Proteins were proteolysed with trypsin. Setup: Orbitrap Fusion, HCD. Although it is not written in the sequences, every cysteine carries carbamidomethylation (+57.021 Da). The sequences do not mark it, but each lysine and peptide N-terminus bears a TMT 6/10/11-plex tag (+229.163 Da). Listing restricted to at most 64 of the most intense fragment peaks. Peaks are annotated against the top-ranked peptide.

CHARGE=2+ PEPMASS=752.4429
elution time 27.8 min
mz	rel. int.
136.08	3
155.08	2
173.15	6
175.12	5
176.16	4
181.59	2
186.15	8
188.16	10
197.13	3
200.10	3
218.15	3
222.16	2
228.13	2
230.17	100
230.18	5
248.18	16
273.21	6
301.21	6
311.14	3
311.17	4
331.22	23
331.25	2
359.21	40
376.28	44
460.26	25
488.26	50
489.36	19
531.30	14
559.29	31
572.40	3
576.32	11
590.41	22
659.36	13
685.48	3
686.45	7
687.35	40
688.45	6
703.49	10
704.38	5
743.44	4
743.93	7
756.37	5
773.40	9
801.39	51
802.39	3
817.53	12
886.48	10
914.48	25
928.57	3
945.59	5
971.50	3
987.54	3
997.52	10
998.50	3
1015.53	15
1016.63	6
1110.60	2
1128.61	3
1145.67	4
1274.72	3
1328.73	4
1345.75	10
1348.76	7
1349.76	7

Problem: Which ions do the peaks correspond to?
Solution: 376.28 = y1, 489.36 = y2, 590.41 = y3, 703.49 = y4, 817.53 = y5, 945.59 = y6, 1016.63 = y7, 1145.67 = y8, 359.21 = b1, 488.26 = b2, 559.29 = b3, 687.35 = b4, 801.39 = b5, 914.48 = b6, 1015.53 = b7, 1128.61 = b8, 572.40 = y3-H2O, 685.48 = y4-H2O, 928.57 = y6-NH3, 997.52 = b7-H2O, 998.50 = b7-NH3, 1110.60 = b8-H2O, 331.22 = a1, 460.26 = a2, 531.30 = a3, 659.36 = a4, 773.40 = a5, 886.48 = a6, 987.54 = a7, 743.44 = p-H2O(2+), 743.93 = p-NH3(2+), 200.10 = internal AQ, 228.13 = internal NL, 230.17 = tag ion

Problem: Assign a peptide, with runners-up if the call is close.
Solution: EEAQNLTLK - 99%

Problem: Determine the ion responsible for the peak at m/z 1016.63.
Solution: m/z 1016.63 is identified as y7, representing the last 7 residues (AQNLTLK), charge 1+.

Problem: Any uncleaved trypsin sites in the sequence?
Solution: There are none.